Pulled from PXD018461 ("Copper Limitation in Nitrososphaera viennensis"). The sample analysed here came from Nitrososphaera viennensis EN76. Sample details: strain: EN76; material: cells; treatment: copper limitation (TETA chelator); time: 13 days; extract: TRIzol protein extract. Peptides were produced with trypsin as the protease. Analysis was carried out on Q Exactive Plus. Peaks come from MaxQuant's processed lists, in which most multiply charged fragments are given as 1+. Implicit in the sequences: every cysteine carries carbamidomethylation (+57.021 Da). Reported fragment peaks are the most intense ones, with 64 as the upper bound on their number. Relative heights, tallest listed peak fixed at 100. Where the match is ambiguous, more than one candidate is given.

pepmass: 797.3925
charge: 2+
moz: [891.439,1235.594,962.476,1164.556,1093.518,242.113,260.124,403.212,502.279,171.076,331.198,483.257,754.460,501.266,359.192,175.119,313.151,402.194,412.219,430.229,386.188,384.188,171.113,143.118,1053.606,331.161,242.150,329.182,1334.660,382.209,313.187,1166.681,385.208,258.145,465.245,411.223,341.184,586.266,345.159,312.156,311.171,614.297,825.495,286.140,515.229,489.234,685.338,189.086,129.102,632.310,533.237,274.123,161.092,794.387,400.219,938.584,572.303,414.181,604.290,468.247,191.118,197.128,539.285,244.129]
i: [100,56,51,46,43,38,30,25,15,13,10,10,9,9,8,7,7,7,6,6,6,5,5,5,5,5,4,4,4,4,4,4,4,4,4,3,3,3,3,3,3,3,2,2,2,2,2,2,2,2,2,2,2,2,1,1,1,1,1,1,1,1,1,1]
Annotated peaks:
ion	m/z
y1 +R	175.119
y3 +PM	403.212
y4 +V	502.279
y6 +YE	794.387
y7 +P	891.439
y8 +A	962.476
y9 +M	1093.518
y10 +A	1164.556
y11 +A	1235.594
y12 +V	1334.660
b2 +TS	189.086
b3 +A	260.124
b4 +V	359.192
b5 +A	430.229
b6 +A	501.266
b7 +M	632.310
y3-NH3	386.188
b2-H2O	171.076
b3-H2O	242.113
b4-H2O	341.184
b5-H2O	412.219
b6-H2O	483.257
b7-H2O	614.297
b8-H2O	685.338
a2	161.092
a4	331.198
AV-CO internal	143.118
AV internal	171.113
VP internal	197.128
AVA internal	242.150
SAV internal	258.145
AAM internal	274.123
AVAA internal	313.187
SAVA internal	329.182
AAMA internal	345.159
PYEV internal	489.234
Best hit: TSAVAAMAPYEVPMR
Reliability: confident
Modified residues: none; Calculated monoisotopic mass: 1592.7691 Da; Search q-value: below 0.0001; Source protein: Myo-inositol-1-phosphate synthase (ino, A0A060HMU4); Measured neutral mass: 1592.770 Da; Residues the ladder does not order: T1-S2, Y10-E11, P13-M14